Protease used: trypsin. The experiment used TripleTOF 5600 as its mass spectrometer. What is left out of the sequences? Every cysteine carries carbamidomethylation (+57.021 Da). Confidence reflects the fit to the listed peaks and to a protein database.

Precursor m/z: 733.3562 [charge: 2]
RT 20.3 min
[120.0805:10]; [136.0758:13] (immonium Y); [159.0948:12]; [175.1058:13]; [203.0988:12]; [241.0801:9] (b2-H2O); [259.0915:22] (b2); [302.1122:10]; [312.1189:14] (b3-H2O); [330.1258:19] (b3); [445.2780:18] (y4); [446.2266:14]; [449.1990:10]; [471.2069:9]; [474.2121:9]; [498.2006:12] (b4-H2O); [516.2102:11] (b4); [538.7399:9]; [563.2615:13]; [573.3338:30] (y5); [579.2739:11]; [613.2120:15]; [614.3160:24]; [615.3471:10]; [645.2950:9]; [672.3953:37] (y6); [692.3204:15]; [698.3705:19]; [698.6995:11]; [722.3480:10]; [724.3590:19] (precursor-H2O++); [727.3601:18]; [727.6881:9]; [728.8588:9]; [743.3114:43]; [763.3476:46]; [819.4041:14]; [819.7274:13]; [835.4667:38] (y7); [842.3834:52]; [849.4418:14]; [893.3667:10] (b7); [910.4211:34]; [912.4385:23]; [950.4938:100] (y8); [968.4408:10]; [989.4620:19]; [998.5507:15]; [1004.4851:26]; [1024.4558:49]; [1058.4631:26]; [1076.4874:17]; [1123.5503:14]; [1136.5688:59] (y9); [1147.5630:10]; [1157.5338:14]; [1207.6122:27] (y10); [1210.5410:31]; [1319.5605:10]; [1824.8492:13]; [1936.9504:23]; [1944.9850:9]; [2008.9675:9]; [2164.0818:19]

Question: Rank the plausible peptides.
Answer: EEAWDYVQAQVK
Estimated probability: 0.99
Could also be: none in contention
Likely co-fragmented peptide: NHYQAEVFSVNFAESEEAK, charge 3, m/z 733.67; its peaks: b6 743.3114, y7 763.3476, b7 842.3834, y9 1024.4558